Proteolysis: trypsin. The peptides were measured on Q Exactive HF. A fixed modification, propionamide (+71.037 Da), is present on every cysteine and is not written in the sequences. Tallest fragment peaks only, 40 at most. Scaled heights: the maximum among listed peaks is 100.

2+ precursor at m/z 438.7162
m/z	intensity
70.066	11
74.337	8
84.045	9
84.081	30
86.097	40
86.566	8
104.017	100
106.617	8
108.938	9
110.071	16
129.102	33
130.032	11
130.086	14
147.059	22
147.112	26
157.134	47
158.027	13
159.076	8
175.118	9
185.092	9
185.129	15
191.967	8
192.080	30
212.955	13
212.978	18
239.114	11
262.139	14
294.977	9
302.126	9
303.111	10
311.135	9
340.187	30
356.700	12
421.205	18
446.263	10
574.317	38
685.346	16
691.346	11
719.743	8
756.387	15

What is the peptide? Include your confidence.
CQGAALDK (95%)

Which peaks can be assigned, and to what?
147.112 → y1
262.139 → y2
446.263 → y4
574.317 → y6
303.111 → b2
129.102 → y1-H2O
130.086 → y1-NH3
685.346 → y7-NH3
147.059 → a1
84.045 → imm Q-NH3
84.081 → imm K-NH3
86.097 → imm L/I

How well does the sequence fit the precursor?
Expected m/z 438.7158; deviation +0.8 ppm.